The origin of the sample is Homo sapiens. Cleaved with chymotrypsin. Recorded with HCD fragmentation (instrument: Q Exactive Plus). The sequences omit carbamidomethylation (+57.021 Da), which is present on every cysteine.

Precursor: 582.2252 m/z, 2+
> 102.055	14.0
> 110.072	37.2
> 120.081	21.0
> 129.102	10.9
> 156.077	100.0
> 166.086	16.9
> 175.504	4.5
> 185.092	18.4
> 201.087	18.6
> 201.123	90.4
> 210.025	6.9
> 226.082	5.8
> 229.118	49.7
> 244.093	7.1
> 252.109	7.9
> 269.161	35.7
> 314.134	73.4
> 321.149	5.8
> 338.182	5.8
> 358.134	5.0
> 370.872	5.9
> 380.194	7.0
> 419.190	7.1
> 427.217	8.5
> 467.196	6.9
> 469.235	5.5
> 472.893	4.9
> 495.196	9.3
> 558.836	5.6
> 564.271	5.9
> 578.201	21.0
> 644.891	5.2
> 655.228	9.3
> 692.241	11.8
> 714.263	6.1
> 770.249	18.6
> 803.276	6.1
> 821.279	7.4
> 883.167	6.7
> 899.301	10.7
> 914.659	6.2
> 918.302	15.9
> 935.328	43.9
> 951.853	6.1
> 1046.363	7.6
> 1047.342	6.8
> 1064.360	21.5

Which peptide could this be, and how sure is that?
VENENHCDF 0.99

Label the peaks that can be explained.
102.055,immonium E
110.072,immonium H
120.081,immonium F
166.086,y1
201.123,a2
226.082,internal EN-H2O
229.118,b2
244.093,internal EN
252.109,internal NH
358.134,internal NEN
495.196,internal NENH
578.201,y4
692.241,y5
803.276,y6-H2O
821.279,y6
918.302,y7-NH3
935.328,y7
1046.363,y8-H2O
1047.342,y8-NH3
1064.360,y8

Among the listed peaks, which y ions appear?
y1, y4, y5, y6, y7 and y8.

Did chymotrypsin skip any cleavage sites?
No missed cleavages.

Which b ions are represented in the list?
b2.